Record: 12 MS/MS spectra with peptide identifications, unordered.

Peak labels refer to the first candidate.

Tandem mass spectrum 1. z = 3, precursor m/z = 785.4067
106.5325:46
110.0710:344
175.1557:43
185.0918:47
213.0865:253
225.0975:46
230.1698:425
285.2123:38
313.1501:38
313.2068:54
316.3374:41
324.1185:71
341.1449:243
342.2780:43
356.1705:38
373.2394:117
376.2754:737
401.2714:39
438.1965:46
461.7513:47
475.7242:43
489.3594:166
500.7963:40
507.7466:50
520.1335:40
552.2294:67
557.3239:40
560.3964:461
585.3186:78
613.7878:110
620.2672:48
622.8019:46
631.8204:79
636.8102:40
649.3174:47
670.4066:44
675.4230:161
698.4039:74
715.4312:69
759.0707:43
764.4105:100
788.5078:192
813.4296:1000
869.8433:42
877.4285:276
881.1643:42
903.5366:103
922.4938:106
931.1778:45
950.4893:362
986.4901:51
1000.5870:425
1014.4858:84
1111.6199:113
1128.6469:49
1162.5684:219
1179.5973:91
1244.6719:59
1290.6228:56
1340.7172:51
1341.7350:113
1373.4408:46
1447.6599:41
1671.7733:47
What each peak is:
ion	m/z
y1 +K[TMT6plex]	376.2754
y2 +I	489.3594
y3 +A	560.3964
y4 +D	675.4230
y5 +L	788.5078
y6 +D	903.5366
y7 +P	1000.5870
y7 2+	500.7963
y8 +Q	1128.6469
y10 +PD	1340.7172
b4	649.3174
b6 +LD	877.4285
b7 +H	1014.4858
b7 2+	507.7466
b9 2+ +PD	613.7878
y8-NH3	1111.6199
b4-CH4SO	585.3186
b5-CH4SO	698.4039
b6-CH4SO	813.4296
b7-CH4SO	950.4893
b9-CH4SO	1162.5684
b10-CH4SO	1290.6228
a7	986.4901
int PD-CO	185.0918
int PD	213.0865
int PDQ	341.1449
int PDQP	438.1965
imm H	110.0710
intact tag	230.1698
Likeliest peptide: [TMT6plex]-M[Oxidation]NGTLDHPDQPDLDAIK[TMT6plex], near certain, 99%
Modifications: a TMT 6/10/11-plex tag on the N-terminus, oxidation on M1 and a TMT 6/10/11-plex tag on K17
Intensity explained: 76%
Protein: CUGBP Elav-like family member 1 (Celf1, P28659)
Protein's organism: Mus musculus
Order taken from the database: M1-T4, L5-D6, P8-D9

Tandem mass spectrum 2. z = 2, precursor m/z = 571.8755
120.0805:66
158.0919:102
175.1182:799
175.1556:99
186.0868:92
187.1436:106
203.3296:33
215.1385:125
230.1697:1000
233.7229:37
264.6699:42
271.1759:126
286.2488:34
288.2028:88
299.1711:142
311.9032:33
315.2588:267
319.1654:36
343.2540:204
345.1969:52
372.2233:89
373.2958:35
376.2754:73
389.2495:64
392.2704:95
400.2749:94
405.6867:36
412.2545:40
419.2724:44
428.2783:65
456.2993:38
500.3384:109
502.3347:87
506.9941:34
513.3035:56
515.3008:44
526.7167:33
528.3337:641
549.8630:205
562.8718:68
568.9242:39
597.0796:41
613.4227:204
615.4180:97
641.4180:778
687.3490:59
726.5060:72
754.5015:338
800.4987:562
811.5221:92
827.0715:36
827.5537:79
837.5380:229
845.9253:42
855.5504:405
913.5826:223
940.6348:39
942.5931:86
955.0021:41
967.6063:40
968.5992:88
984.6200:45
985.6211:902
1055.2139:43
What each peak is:
ion	m/z
y1 +R	175.1182
y2 +I	288.2028
y3 +T	389.2495
y4 +I	502.3347
y5 +I	615.4180
y7 +GQ	800.4987
b1 +[TMT6plex]-I	343.2540
b2 +G	400.2749
b3 +Q	528.3337
b4 +I	641.4180
b5 +I	754.5015
b6 +T	855.5504
y1-NH3	158.0919
y2-NH3	271.1759
y3-NH3	372.2233
b6-H2O	837.5380
a1	315.2588
a3	500.3384
a4	613.4227
a5	726.5060
a6	827.5537
prec-H2O 2+	562.8718
int GQ	186.0868
int IT-CO	187.1436
int IT	215.1385
int GQI	299.1711
int GQII	412.2545
intact tag	230.1697
Likeliest peptide: [TMT6plex]-IGQIITIR, near certain, 99%
Modifications: a TMT 6/10/11-plex tag on the N-terminus
Intensity explained: 70%
Protein: Acetyl-coenzyme A thioesterase (Acot12, Q9DBK0)
Protein's organism: Mus musculus
Order taken from the database: none

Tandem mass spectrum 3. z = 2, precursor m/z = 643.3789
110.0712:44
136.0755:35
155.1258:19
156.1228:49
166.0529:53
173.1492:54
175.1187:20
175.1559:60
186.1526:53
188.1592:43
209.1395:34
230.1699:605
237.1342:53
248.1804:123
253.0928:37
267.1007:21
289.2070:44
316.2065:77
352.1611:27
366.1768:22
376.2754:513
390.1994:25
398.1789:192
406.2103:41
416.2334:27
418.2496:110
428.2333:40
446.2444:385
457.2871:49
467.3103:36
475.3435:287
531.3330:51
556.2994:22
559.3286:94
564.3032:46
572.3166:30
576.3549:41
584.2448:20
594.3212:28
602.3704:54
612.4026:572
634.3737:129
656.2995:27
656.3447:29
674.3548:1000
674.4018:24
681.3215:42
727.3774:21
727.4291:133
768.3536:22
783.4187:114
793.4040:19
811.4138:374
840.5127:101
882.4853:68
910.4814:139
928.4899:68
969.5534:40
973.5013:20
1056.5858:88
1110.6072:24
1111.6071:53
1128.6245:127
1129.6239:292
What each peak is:
ion	m/z
y1 +K[TMT6plex]	376.2754
y2 +V	475.3435
y3 +H	612.4026
y4 +D	727.4291
y5 +I	840.5127
y6 +E	969.5534
b2 +[TMT6plex]-SE	446.2444
b3 +I	559.3286
b4 +D	674.3548
b5 +H	811.4138
b5 2+	406.2103
b6 +V	910.4814
b2-H2O	428.2333
b4-H2O	656.3447
b5-H2O	793.4040
a1	289.2070
a2	418.2496
a3	531.3330
a5	783.4187
a6	882.4853
prec-H2O 2+	634.3737
int HV-CO	209.1395
int HV	237.1342
int DH	253.0928
int DHV	352.1611
int IDH	366.1768
imm H	110.0712
intact tag	230.1699
Likeliest peptide: [TMT6plex]-SEIDHVK[TMT6plex], near certain, 99%
Modifications: a TMT 6/10/11-plex tag on the N-terminus and a TMT 6/10/11-plex tag on K7
Intensity explained: 72%
Order taken from the database: none

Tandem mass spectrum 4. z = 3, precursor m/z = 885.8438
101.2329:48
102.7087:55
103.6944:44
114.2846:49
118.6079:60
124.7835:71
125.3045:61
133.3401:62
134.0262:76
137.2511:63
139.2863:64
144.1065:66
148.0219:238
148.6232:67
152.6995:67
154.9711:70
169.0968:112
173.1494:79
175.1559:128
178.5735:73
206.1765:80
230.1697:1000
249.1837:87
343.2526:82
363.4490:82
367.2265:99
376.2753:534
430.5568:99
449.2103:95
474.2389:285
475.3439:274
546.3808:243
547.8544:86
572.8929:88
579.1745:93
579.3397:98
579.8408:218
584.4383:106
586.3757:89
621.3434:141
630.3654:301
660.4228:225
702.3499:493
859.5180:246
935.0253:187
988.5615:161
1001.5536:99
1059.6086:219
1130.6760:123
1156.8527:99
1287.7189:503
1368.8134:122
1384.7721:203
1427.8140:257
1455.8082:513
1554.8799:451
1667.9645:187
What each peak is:
ion	m/z
y1 +K[TMT6plex]	376.2753
y2 +V	475.3439
y3 +A	546.3808
y4 +N	660.4228
y6 +AQ	859.5180
y7 +E	988.5615
y11	1368.8134
b2 +[TMT6plex]-ED	474.2389
b4 +LD	702.3499
b5 +K[TMT6plex]	1059.6086
b6 2+ +V	579.8408
b7 +E	1287.7189
b8 +P	1384.7721
b9 +A	1455.8082
b10 +V	1554.8799
b11 +I	1667.9645
a9	1427.8140
int PA	169.0968
int LDK[TMT6plex]	586.3757
intact tag	230.1697
Likeliest peptide: [TMT6plex]-EDLDK[TMT6plex]VEPAVIEAQNAVK[TMT6plex], near certain, 99%
Modifications: a TMT 6/10/11-plex tag on the N-terminus, a TMT 6/10/11-plex tag on K5 and a TMT 6/10/11-plex tag on K18
Intensity explained: 64%
Protein: Cytoplasmic dynein 1 heavy chain 1 (Dync1h1, Q9JHU4)
Protein's organism: Mus musculus
Order taken from the database: E1-D2, L3-D4, A13-Q14

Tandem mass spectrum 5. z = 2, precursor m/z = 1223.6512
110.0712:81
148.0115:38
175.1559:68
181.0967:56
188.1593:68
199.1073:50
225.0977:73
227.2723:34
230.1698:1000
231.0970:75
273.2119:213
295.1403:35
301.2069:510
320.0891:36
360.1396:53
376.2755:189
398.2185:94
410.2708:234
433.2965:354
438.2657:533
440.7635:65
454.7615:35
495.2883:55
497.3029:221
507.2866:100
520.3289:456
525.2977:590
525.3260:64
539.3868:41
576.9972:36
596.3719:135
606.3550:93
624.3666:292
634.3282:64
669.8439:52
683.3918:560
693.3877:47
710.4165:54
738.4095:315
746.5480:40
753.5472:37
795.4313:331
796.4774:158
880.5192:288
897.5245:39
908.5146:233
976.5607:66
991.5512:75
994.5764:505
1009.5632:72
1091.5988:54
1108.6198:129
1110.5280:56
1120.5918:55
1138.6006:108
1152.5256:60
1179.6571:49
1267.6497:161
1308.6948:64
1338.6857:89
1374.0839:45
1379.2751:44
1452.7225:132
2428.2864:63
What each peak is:
ion	m/z
y1 +K[TMT6plex]	376.2755
y2 +G	433.2965
y3 +S	520.3289
y4 +Y	683.3918
y5 +I	796.4774
y6 +T	897.5245
y7 +P	994.5764
y8 +N	1108.6198
y9 +A	1179.6571
y10 +E	1308.6948
b1 +[TMT6plex]-A	301.2069
b2 +H	438.2657
b3 +S	525.2977
b4 +V	624.3666
b5 +N	738.4095
b6 +G	795.4313
b7 +I	908.5146
b8 +T	1009.5632
b9 +E	1138.6006
b10 +E	1267.6497
b10 2+	634.3282
b11 +A	1338.6857
b11 2+	669.8439
b12 +N	1452.7225
y7-H2O	976.5607
y8-NH3	1091.5988
b3-H2O	507.2866
b4-H2O	606.3550
b8-H2O	991.5512
b9-H2O	1120.5918
a1	273.2119
a2	410.2708
a3	497.3029
a4	596.3719
a5	710.4165
a7	880.5192
int PT-H2O	181.0967
int PT	199.1073
int HS	225.0977
int TE	231.0970
int TEE	360.1396
imm H	110.0712
intact tag	230.1698
Likeliest peptide: [TMT6plex]-AHSVNGITEEANPTIYSGK[TMT6plex], near certain, 99%
Modifications: a TMT 6/10/11-plex tag on the N-terminus and a TMT 6/10/11-plex tag on K19
Intensity explained: 89%
Protein: Cold shock domain-containing protein E1 (Csde1, Q91W50)
Protein's organism: Mus musculus
Order taken from the database: none

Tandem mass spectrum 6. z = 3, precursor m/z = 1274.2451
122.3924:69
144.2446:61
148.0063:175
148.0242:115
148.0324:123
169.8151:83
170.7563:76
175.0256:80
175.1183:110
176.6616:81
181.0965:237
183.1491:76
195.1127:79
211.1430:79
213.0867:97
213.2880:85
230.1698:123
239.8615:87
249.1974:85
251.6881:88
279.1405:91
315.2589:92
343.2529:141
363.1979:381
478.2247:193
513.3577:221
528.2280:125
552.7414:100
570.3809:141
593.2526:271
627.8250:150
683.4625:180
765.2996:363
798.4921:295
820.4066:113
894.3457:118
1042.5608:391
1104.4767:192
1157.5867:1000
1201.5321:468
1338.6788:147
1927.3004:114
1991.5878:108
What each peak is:
ion	m/z
y1 +R	175.1183
y3 +TS	363.1979
y4 +D	478.2247
y5 +D	593.2526
y7 +GD	765.2996
y8 +E	894.3457
y10 +PL	1104.4767
y10 2+	552.7414
y11 +P	1201.5321
b1 +[TMT6plex]-L	343.2529
b3 +GL	513.3577
b4 +G	570.3809
b5 +I	683.4625
b6 +D	798.4921
b8 +ED	1042.5608
b9 +D	1157.5867
a1	315.2589
int PL-CO	183.1491
int PP	195.1127
int PL	211.1430
int DP	213.0867
int PTVDD	528.2280
intact tag	230.1698
Likeliest peptide: [TMT6plex]-LGLGIDEDDPTVDDTSAAVTEEM[Oxidation]PPLEGDDDTSR, very likely, 90%
Modifications: a TMT 6/10/11-plex tag on the N-terminus and oxidation on M23
Intensity explained: 71%
Protein: Heat shock protein HSP 90-alpha (Hsp90aa1, P07901)
Protein's organism: Mus musculus
Order taken from the database: G2-L3, E7-D8, P10-M23, P25-L26, G28-D29, T32-S33

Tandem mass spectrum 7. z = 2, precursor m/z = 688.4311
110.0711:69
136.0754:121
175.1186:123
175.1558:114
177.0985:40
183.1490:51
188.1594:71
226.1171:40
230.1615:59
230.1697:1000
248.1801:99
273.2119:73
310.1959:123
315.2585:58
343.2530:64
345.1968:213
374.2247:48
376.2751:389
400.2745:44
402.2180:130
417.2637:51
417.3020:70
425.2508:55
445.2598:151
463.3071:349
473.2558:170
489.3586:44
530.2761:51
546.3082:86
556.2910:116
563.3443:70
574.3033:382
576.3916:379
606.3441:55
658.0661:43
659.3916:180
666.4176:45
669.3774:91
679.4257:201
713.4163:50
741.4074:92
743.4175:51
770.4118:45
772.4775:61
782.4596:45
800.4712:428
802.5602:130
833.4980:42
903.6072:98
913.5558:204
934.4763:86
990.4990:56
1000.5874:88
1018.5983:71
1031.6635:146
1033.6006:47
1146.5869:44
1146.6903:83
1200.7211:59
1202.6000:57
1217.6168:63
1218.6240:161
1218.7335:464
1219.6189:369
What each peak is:
ion	m/z
y1 +K[TMT6plex]	376.2751
y2 +S	463.3071
y3 +L	576.3916
y5 +LI	802.5602
y6 +T	903.6072
y8 +GA	1031.6635
b1 +[TMT6plex]-D	345.1968
b2 +G	402.2180
b3 +A	473.2558
b4 +T	574.3033
b6 +LI	800.4712
b7 +L	913.5558
b8 +S	1000.5874
b4-H2O	556.2910
b5-H2O	669.3774
b6-H2O	782.4596
a2	374.2247
a3	445.2598
a4	546.3082
a6	772.4775
prec-H2O 2+	679.4257
intact tag	230.1697
Likeliest peptide: [TMT6plex]-DGATLILSK[TMT6plex], near certain, 99%
Modifications: a TMT 6/10/11-plex tag on the N-terminus and a TMT 6/10/11-plex tag on K9
Intensity explained: 57%
Order taken from the database: none

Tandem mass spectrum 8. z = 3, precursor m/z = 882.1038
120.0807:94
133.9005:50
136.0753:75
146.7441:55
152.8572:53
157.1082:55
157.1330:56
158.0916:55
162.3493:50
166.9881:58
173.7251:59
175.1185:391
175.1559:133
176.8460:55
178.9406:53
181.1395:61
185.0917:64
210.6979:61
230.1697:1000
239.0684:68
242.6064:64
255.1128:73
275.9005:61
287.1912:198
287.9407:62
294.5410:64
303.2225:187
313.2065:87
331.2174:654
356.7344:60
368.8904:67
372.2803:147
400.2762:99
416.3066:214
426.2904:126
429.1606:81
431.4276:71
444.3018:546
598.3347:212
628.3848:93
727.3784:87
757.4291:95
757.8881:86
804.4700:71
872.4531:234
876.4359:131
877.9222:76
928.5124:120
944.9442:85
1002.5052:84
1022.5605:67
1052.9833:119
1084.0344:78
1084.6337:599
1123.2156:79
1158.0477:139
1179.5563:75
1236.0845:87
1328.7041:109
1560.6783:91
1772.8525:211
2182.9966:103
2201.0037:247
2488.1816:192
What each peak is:
ion	m/z
y1 +R	175.1185
y4 +FYL	598.3347
y5 +E	727.3784
y6 +K[TMT6plex]	1084.6337
y8 +ED	1328.7041
y10 2+ +GE	757.8881
y12 +EE	1772.8525
y16	2201.0037
b1 +[TMT6plex]-T	331.2174
b2 +L	444.3018
b4 +PS	628.3848
b5 +E	757.4291
b6 +D	872.4531
b12	1560.6783
y1-H2O	157.1082
y1-NH3	158.0916
y12-H2O 2+	877.9222
y16-H2O	2182.9966
b2-H2O	426.2904
a1	303.2225
a2	416.3066
prec-NH3 3+	876.4359
int PS	185.0917
int PSED	429.1606
imm F	120.0807
imm Y	136.0753
intact tag	230.1697
Likeliest peptide: [TMT6plex]-TLPSEDEEGEEDK[TMT6plex]EFYLR, near certain, 99%
Modifications: a TMT 6/10/11-plex tag on the N-terminus and a TMT 6/10/11-plex tag on K13
Intensity explained: 66%
Protein: Nesprin-1 (Syne1, Q6ZWR6)
Protein's organism: Mus musculus
Order taken from the database: P3-S4, G9-E10, E11-D12, F15-L17

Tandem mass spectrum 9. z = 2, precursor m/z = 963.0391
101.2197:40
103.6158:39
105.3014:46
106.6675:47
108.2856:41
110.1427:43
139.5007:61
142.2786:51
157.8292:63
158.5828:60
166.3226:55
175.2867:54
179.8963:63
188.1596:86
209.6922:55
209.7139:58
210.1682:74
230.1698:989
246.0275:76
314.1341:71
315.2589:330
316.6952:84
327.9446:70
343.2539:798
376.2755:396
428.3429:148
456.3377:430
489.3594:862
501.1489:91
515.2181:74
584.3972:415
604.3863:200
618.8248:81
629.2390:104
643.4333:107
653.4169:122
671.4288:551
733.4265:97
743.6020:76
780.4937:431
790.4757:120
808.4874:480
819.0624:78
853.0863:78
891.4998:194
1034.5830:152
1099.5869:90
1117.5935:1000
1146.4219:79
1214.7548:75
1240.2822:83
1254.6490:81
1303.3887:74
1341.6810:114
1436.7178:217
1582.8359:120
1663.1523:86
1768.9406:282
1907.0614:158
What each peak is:
ion	m/z
y1 +K[TMT6plex]	376.2755
y2 +L	489.3594
y3 +D	604.3863
y4 +E	733.4265
y6 +SA	891.4998
y8 +PE	1117.5935
y9 +H	1254.6490
y10 +S	1341.6810
y12 +IQ	1582.8359
b1 +[TMT6plex]-L	343.2539
b2 +I	456.3377
b3 +Q	584.3972
b4 +S	671.4288
b5 +H	808.4874
b7 +PE	1034.5830
b11	1436.7178
y8-H2O	1099.5869
y9-H2O 2+	618.8248
b4-H2O	653.4169
b5-H2O	790.4757
a1	315.2589
a2	428.3429
a4	643.4333
a5	780.4937
int PES	314.1341
int PESAED	629.2390
intact tag	230.1698
Likeliest peptide: [TMT6plex]-LIQSHPESAEDLK[TMT6plex], near certain, 99%
Modifications: a TMT 6/10/11-plex tag on the N-terminus and a TMT 6/10/11-plex tag on K13
Intensity explained: 78%
Protein: Spectrin alpha chain, non-erythrocytic 1 (Sptan1, P16546)
Protein's organism: Mus musculus
Order taken from the database: P6-E7, S8-A9

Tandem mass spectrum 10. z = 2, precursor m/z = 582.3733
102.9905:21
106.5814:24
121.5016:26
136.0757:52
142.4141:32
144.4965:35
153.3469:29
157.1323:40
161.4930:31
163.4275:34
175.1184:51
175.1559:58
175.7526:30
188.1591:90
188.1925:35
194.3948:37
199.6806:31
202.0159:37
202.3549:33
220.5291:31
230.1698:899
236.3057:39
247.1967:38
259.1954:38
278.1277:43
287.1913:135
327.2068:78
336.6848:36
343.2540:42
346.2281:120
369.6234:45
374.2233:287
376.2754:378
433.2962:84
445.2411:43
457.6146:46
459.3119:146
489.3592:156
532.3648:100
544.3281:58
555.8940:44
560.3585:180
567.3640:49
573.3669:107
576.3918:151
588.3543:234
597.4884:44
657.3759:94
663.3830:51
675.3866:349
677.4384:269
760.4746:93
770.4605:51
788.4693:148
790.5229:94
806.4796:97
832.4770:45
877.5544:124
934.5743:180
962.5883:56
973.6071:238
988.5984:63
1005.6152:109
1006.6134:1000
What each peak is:
ion	m/z
y1 +K[TMT6plex]	376.2754
y2 +L	489.3592
y3 +S	576.3918
y4 +T	677.4384
y5 +L	790.5229
y6 +S	877.5544
b1 +[TMT6plex]-G	287.1913
b2 +S	374.2233
b4 +LT	588.3543
b5 +S	675.3866
b6 +L	788.4693
b5-H2O	657.3759
b6-H2O	770.4605
a1	259.1954
a2	346.2281
a3	459.3119
a4	560.3585
a6	760.4746
prec-H2O 2+	573.3669
intact tag	230.1698
Likeliest peptide: [TMT6plex]-GSLTSLK[TMT6plex], near certain, 99%
Modifications: a TMT 6/10/11-plex tag on the N-terminus and a TMT 6/10/11-plex tag on K7
Intensity explained: 55%
Protein: Translation initiation factor IF-2, mitochondrial (Mtif2, Q91YJ5)
Protein's organism: Mus musculus
Order taken from the database: none

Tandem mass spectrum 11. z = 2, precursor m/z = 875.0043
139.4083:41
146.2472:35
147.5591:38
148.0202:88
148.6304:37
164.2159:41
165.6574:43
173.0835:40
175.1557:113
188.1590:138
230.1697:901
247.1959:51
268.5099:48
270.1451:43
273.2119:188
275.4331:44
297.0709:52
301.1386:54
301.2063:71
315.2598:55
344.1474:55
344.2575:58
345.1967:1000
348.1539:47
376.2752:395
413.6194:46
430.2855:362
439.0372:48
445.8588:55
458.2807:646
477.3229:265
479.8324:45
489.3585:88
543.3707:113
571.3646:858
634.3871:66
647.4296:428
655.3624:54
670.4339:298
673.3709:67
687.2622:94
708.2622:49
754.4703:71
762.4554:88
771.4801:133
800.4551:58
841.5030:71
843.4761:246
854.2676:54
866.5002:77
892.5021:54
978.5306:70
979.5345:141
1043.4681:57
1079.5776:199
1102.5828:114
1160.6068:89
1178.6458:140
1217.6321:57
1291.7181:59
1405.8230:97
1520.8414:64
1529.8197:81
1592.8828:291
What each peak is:
ion	m/z
y1 +K[TMT6plex]	376.2752
y2 +T	477.3229
y4 +GI	647.4296
y5 +D	762.4554
y7 +SE	978.5306
y8 +T	1079.5776
y9 +V	1178.6458
y10 +L	1291.7181
b1 +[TMT6plex]-D	345.1967
b2 +I	458.2807
b3 +L	571.3646
b4 +V	670.4339
b5 +T	771.4801
b8 +SED	1102.5828
a2	430.2855
a3	543.3707
prec-NH3 2+	866.5002
intact tag	230.1697
Likeliest peptide: [TMT6plex]-DILVTSEDGITK[TMT6plex], near certain, 99%
Modifications: a TMT 6/10/11-plex tag on the N-terminus and a TMT 6/10/11-plex tag on K12
Intensity explained: 64%
Order taken from the database: S6-E7, G9-I10

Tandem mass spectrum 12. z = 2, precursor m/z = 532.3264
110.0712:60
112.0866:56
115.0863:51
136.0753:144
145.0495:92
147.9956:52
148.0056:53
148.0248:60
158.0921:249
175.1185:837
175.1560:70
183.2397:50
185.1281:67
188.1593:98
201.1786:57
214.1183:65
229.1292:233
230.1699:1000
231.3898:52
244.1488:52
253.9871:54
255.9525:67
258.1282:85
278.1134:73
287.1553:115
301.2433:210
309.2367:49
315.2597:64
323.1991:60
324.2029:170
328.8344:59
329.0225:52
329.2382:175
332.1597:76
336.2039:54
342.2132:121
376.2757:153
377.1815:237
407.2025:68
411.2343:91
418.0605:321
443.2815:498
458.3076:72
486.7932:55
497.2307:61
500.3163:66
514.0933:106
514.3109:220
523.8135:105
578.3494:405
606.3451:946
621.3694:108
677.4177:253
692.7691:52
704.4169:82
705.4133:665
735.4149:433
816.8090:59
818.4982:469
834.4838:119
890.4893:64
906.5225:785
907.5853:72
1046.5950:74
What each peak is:
ion	m/z
y1 +R	175.1185
y4 +VLA	458.3076
y5 +Y	621.3694
y6 +N	735.4149
b1 +[TMT6plex]-V	329.2382
b2 +N	443.2815
b3 +Y	606.3451
b4 +V	705.4133
b5 +L	818.4982
y1-NH3	158.0921
y2-NH3	229.1292
y3-NH3	342.2132
a1	301.2433
a3	578.3494
a4	677.4177
prec-NH3 2+	523.8135
int LA	185.1281
int NY	278.1134
int NYV	377.1815
imm R-NH3	112.0866
imm Y	136.0753
intact tag	230.1699
Likeliest peptide: [TMT6plex]-VNYVLAR, near certain, 99%
Modifications: a TMT 6/10/11-plex tag on the N-terminus
Intensity explained: 64%
Protein: RNA helicase aquarius (Aqr, Q8CFQ3)
Protein's organism: Mus musculus
Order taken from the database: none

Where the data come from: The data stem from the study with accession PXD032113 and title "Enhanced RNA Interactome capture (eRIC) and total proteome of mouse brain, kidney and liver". Sample: Mus musculus. Ex vivo enhanced RNA interactome capture (eRIC) was used to define the RNA-bound proteomes of mouse brain, kidney and liver, comparing UV-crosslinked organ cryosections with non-crosslinked controls and with the total proteome input. Protein digestion was performed with trypsin. The data come from Orbitrap Fusion Lumos.